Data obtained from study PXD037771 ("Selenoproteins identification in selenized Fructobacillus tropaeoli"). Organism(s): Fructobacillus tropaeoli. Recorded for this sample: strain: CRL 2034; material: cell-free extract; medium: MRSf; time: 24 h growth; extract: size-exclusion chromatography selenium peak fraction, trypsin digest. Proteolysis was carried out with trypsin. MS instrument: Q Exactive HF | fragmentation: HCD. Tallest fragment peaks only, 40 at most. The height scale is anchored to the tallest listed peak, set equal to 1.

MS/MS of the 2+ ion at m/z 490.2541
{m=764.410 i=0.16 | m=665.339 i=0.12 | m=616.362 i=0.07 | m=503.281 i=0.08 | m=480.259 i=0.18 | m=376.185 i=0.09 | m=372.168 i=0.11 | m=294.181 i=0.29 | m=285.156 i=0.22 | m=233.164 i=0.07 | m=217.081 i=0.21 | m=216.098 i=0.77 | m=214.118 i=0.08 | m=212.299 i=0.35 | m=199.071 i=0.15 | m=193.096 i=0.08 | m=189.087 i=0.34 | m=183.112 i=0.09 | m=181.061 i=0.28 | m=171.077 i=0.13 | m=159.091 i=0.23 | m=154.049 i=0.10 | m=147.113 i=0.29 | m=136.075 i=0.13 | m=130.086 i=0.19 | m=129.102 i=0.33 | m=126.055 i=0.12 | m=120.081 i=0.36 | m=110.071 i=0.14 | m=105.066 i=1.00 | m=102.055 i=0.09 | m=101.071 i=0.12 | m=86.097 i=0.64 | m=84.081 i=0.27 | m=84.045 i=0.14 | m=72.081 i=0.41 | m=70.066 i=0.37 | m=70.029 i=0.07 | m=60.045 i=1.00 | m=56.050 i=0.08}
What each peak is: 60.05 = a1; 216.10 = b2; 72.08 = imm. V; 120.08 = imm. F; 129.10 = y1-H2O; 294.18 = y2; 147.11 = y1; 84.08 = imm. K-NH3; 159.09 = imm. W; 285.16 = int. VNA; 130.09 = y1-NH3; 480.26 = y3; 764.41 = y6; 199.07 = b2-NH3; 84.05 = imm. Q-NH3; 665.34 = y5; 101.07 = imm. Q; 372.17 = int. NAW; 214.12 = int. VN
Sequence: SQVNAWFK
Confidence in the match: 0.99
Calculated monoisotopic mass: 978.4923 Da
Mass error: +1.4 ppm
Intensity explained: 54%
Cleavages seen: 5 of 7
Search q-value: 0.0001
Residues whose order the peaks leave open: S1-Q2, N4-A5